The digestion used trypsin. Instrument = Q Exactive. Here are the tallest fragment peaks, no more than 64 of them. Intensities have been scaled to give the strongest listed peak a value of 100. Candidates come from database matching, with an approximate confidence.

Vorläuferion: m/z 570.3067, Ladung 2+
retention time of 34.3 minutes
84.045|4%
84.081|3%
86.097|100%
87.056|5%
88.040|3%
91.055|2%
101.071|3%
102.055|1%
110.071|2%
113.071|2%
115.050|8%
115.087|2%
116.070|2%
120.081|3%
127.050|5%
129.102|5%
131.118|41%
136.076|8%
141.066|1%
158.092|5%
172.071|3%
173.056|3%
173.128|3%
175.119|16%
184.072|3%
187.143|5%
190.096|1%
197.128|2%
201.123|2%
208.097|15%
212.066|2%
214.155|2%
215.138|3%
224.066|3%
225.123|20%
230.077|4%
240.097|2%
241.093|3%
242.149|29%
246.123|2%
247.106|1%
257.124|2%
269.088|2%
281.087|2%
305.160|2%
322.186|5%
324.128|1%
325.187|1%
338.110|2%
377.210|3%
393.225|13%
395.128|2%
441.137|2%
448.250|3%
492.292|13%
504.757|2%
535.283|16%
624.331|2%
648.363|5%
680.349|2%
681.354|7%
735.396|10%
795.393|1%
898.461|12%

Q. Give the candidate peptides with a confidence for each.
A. LQYSISATTR
Estimated confidence: almost certain

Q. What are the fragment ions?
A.
84.045 → Imm-Q-NH3
86.097 → Imm-L/I
101.071 → Imm-Q
136.076 → Imm-Y
158.092 → y1-NH3+
173.128 → SI-CO internal
175.119 → y1+
201.123 → SI internal
214.155 → a2+
225.123 → b2-NH3+
242.149 → b2+
377.210 → y3+
448.250 → y4+
504.757 → y9-H2O++
535.283 → y5+
648.363 → y6+
735.396 → y7+
898.461 → y8+
Probably co-isolated: GGDGGNGMVAFR, charge 2, m/z 569.26; its peaks: b2+ 115.050, b3+ 230.077, y2+ 322.186, y3+ 393.225, y4+ 492.292, y6+ 680.349